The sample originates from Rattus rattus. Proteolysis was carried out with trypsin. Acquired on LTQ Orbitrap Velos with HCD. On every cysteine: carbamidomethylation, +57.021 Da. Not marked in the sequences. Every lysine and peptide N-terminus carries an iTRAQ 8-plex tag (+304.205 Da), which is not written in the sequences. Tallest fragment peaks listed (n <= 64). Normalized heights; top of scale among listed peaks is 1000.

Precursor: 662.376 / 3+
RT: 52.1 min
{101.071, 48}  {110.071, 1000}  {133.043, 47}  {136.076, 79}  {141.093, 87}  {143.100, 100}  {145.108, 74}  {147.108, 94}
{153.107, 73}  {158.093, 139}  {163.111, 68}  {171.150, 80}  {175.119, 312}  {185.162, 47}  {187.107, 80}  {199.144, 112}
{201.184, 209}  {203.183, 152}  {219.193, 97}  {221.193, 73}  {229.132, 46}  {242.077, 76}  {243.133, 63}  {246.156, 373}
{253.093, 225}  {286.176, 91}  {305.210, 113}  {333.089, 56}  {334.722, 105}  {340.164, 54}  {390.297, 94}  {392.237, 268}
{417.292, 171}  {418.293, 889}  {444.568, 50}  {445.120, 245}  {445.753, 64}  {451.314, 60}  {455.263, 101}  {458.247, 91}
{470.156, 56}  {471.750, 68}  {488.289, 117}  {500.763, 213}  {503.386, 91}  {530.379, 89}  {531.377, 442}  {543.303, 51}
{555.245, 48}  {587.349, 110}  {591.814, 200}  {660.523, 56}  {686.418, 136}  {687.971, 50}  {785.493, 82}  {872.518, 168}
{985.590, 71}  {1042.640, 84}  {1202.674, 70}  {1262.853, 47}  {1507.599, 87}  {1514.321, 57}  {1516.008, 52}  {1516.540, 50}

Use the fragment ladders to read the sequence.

For precursor m/z 662.376 and charge 3+: neutral mass 1984.106 Da.

y series read C-terminus first; origin at water plus a proton (19.018):
y1 175.119: +156.101 = R
y2 246.156: +71.037 = A
y4 488.289: +242.133 = possibly E + L/I
y5 587.349: +99.060 = V
y6 686.418: +99.069 = V
y7 785.493: +99.075 = V
y8 872.518: +87.025 = S
y9 985.590: +113.072 = L/I
From the final y ion to the whole peptide (MH+): 999.52 = a stretch of undetermined residues

b series read N-terminus first; origin at a proton (1.007):
b1 418.293: +417.286 = L/I with the terminal +304.21
b2 531.377: +113.084 = L/I

From b 531.377, y 985.590 and the neutral mass: 469.15 = a stretch of undetermined residues

So far the sequence reads LL{469.15}LSVVV{242.133}AR, with masses in place of the unread parts. Any L could be I.

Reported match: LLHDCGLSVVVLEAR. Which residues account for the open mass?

Gap 469.15 -> HDC(cam)G (469.138)
Gap 242.133 -> LE (242.127)
Total: 1984.108 Da calculated, 1984.106 Da from the precursor.

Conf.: very strong
Annotated peaks:
110.071  H immonium
133.043  C(cam) immonium
158.093  y1-NH3
171.150  internal-VV-CO
175.119  y1
187.107  internal-SV
199.144  internal-VV
229.132  y2-NH3
243.133  internal-LE
246.156  y2
253.093  internal-HD
286.176  internal-SVV
305.210  tag ion
333.089  internal-DCG
334.722  b3(2+)
390.297  a1
392.237  b4(2+)
418.293  b1
488.289  y4
500.763  b6(2+)
503.386  a2
531.377  b2
587.349  y5
591.814  b8-H2O(2+)
686.418  y6
785.493  y7
872.518  y8
985.590  y9
1042.640  y10
1202.674  y11